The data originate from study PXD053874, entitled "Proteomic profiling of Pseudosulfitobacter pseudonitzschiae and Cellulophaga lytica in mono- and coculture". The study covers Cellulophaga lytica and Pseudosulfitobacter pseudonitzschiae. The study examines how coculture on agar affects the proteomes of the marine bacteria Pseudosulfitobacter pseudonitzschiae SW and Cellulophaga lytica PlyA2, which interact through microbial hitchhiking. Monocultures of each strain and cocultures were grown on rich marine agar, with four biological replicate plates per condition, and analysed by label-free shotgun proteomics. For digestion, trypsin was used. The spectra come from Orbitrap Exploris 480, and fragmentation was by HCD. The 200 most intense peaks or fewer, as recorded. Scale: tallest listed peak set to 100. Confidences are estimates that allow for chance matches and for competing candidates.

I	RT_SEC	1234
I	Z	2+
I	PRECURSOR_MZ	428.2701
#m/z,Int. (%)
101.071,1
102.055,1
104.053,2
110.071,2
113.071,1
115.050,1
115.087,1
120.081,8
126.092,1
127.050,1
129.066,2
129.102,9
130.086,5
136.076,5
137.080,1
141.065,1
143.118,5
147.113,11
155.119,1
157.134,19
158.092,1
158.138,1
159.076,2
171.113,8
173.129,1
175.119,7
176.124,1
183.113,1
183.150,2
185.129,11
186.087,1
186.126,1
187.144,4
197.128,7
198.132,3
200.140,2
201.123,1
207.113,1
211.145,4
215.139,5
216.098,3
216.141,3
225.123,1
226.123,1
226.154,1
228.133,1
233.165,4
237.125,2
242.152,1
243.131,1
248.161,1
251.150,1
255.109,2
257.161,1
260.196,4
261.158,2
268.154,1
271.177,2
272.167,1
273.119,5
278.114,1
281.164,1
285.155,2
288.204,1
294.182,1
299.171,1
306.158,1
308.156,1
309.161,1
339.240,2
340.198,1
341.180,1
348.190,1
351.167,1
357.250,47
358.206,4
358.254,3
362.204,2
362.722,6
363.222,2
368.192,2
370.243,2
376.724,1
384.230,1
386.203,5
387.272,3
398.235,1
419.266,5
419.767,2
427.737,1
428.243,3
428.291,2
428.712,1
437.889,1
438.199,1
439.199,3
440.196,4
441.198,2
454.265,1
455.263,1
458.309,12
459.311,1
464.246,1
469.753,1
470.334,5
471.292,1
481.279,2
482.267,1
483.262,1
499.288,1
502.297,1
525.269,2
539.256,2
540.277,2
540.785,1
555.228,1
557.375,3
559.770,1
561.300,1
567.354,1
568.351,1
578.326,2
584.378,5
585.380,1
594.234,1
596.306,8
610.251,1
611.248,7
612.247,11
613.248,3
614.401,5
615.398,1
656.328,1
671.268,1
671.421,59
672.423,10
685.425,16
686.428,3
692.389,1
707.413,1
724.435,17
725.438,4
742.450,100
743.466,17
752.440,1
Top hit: IGTNIPLK - 99%
PTMs: none; Chemical formula: C39H70N10O11; Precursor error: +3.6 ppm; Explained intensity: 49%
Fragment matches: y1-H2O = 129.102, y1-NH3 = 130.086, int(GT-H2O) = 141.065, a2 = 143.118, y1 = 147.113, int(GT) = 159.076, b2 = 171.113, int(IP-CO) = 183.150, int(NI-CO) = 200.140, int(IP) = 211.145, int(TN) = 216.098, int(NI) = 228.133, int(GTN-H2O) = 255.109, y2 = 260.196, int(GTN) = 273.119, y3-H2O = 339.240, y3 = 357.250, a4 = 358.206, y3 13C = 358.254, y7-H2O 2+ = 362.722, y7-H2O 2+ 13C = 363.222, b4-H2O = 368.192, b4 = 386.203, parent-H2O 2+ = 419.266, parent-H2O 2+ 13C = 419.767, y4 = 470.334, a5 = 471.292, b5-H2O = 481.279, b5 = 499.288, y5-NH3 = 567.354, b6-H2O = 578.326, y5 = 584.378, y5 13C = 585.380, y6 = 685.425, y6 13C = 686.428, y7-H2O = 724.435, y7-H2O 13C = 725.438, y7 = 742.450